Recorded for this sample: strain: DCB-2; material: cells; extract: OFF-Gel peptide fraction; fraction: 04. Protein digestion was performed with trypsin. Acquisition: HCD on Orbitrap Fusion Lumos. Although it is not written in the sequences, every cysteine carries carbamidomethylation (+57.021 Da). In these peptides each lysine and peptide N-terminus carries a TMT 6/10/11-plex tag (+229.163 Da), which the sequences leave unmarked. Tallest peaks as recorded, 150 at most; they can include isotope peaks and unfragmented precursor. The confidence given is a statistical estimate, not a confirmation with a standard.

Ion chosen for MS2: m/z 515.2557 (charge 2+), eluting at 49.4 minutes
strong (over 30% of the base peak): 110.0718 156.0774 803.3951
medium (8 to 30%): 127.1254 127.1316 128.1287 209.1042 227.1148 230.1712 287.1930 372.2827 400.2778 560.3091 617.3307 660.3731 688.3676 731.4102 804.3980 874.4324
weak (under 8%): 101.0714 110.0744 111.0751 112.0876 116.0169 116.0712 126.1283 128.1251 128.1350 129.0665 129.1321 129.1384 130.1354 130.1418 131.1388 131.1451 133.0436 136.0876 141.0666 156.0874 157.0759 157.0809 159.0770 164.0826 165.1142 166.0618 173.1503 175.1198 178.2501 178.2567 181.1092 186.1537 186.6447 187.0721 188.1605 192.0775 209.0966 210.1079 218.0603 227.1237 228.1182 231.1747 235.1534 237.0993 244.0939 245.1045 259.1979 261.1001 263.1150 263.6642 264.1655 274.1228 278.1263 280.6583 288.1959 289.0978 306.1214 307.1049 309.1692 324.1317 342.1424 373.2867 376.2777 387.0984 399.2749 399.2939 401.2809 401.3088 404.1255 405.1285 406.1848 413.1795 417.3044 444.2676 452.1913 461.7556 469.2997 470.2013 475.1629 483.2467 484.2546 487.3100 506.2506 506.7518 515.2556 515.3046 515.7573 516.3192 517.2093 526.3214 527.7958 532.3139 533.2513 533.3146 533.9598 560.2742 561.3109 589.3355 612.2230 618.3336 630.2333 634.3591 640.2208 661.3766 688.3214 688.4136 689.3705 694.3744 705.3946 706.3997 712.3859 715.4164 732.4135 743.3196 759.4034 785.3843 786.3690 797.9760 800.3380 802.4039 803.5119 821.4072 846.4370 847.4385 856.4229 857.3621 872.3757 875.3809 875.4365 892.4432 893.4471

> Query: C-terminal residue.
H (histidine).

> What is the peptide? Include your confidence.
GICGADAH
Reliability: 99%
Other possibilities: none

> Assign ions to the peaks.
int GA-CO = 101.07, Imm-H = 110.07, Imm-H isotope = 111.08, reporter = 126.13, reporter = 127.13, reporter = 127.13, reporter = 128.13, reporter = 128.13, reporter = 128.14, int GA = 129.07, reporter = 129.13, reporter = 129.14, reporter = 130.14, reporter = 130.14, reporter = 131.14, reporter = 131.15, Imm-C(cam) = 133.04, y1 = 156.08, y1 isotope = 157.08, int AD-CO = 159.08, int AD = 187.07, y2-H2O = 209.10, y2-H2O isotope = 210.11, int CG = 218.06, y2 = 227.11, y2 isotope = 228.12, intact tag = 230.17, intact tag isotope = 231.17, int GAD = 244.09, a1 = 259.20, int IC = 274.12, b1 = 287.19, b1 isotope = 288.20, int CGA = 289.10, y3-H2O = 324.13, y3 = 342.14, a2 = 372.28, a2 isotope = 373.29, b2 = 400.28, b2 isotope = 401.28, int CGAD = 404.13, int CGAD isotope = 405.13, y4 = 413.18, y5-H2O = 452.19, y5 = 470.20, precursor-H2O(2+) = 506.25, precursor-H2O(2+) isotope = 506.75, precursor(2+) = 515.26, precursor(2+) isotope = 515.76, a3 = 532.31, a3 isotope = 533.31, b3 = 560.31, b3 isotope = 561.31, a4 = 589.34, y6-H2O = 612.22, b4 = 617.33, b4 isotope = 618.33, y6 = 630.23, a5 = 660.37, a5 isotope = 661.38, b5 = 688.37, b5 isotope = 689.37, y7 = 743.32, b6-H2O = 785.38, b6 = 803.40, b6 isotope = 804.40, a7 = 846.44, a7 isotope = 847.44, b7-H2O = 856.42, b7 = 874.43, b7 isotope = 875.44

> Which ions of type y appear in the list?
y1, y2, y3, y4, y5, y6 and y7.

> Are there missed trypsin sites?
No missed cleavages.

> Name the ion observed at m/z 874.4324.
Assignment for m/z 874.4324: b7, i.e. the first 7 residues (GICGADA), charge 1+.

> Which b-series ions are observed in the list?
b1, b2, b3, b4, b5, b6 and b7.